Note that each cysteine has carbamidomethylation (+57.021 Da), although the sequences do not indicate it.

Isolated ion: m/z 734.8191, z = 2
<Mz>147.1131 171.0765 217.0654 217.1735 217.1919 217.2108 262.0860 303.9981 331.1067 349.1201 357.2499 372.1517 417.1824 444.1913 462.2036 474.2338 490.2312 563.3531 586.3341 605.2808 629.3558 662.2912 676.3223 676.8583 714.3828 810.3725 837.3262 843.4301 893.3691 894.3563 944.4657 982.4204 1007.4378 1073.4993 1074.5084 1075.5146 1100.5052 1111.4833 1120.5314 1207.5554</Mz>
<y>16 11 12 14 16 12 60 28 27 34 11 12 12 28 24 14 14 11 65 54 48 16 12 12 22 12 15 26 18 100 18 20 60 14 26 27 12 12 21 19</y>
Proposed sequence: none found
Precursor neutral mass: 1467.624 Da

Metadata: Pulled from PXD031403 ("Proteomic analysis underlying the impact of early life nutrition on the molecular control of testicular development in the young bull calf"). The biological source of the sample is Bos taurus. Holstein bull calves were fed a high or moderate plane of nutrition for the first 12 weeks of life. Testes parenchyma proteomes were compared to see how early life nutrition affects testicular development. The protein sample was treated with trypsin for digestion. Run on Q Exactive, fragmented with HCD.